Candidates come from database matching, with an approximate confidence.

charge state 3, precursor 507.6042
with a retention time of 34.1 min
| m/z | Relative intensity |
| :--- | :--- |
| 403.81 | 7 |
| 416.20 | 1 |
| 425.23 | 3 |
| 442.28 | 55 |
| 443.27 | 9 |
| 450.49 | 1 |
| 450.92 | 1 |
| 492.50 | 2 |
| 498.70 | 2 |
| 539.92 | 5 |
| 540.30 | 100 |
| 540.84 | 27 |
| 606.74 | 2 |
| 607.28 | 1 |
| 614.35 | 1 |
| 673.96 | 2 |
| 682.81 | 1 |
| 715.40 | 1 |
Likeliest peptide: [+304.2071]-RTEDGTDPGLR 0.90
Modifications: a TMTpro tag on the N-terminus
Chemical formula: C56[13C]7H106N18[15N]2O23
Calculated monoisotopic mass: 1519.7915 Da
Mass error: -0.5 ppm
Bonds covered: 2 of 10
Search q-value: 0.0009
From protein: Aminopeptidase N (KY5_1979c, A0A291Q691)
Position in protein: 629-639
Residues the ladder does not order: R1-D4, G5-D7, P8-R11
Interpreted peaks: 540.30 is b7^2, 442.28 is y4, 443.27 is y4 iso1, 403.81 is b4^2, 425.23 is y4-NH3

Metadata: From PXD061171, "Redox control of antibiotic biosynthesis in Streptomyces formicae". Organism: Streptomyces formicae. Cleavage enzyme: trypsin. Fragment spectra were generated by CID and measured on Orbitrap Eclipse. MS2 resolution: low (0.5 m/z tolerance).